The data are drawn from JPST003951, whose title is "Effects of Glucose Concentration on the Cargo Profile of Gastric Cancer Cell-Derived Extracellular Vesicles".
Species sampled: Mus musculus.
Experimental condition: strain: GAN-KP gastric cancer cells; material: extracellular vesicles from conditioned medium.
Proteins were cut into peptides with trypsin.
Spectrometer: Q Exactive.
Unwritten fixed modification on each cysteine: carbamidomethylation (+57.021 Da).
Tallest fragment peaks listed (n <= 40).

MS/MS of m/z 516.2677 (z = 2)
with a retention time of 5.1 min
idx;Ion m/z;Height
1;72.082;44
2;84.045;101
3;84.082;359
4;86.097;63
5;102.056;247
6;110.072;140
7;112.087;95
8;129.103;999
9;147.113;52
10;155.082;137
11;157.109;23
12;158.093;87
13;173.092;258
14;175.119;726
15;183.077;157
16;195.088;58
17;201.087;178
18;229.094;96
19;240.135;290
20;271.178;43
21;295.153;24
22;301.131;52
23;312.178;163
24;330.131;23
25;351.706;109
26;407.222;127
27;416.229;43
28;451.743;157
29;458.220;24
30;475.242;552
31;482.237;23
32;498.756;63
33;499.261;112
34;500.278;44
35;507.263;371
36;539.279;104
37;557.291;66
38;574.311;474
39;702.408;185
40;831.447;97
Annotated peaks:
y1 +R 175.119
y2 +H 312.178
y3 +Y 475.242
y4 +V 574.311
y5 +K 702.408
y5²⁺ 351.706
y6 +E 831.447
y6²⁺ 416.229
y7²⁺ +A 451.743
b2 +EA 201.087
b3 +E 330.131
b4 +K 458.220
b5 +V 557.291
y1-H2O 157.109
y1-NH3 158.093
y2-NH3 295.153
y6-H2O²⁺ 407.222
b2-H2O 183.077
b5-H2O 539.279
a1 102.056
a2 173.092
precursor-H2O²⁺ 507.263
internal YH 301.131
Imm-V 72.082
Imm-E-H2O 84.045
Imm-K-NH3 84.082
Imm-H 110.072
Imm-R-NH3 112.087
Top candidate: EAEKVYHR (0.99)
Calculated monoisotopic mass: 1030.5196 Da
Error: +1.2 ppm
Backbone bonds with an ion: 7 of 7
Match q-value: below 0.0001
Source protein: LOC72520 protein (LOC72520, Q811J2)
Position in protein: 474-481
Protein's organism: Mus musculus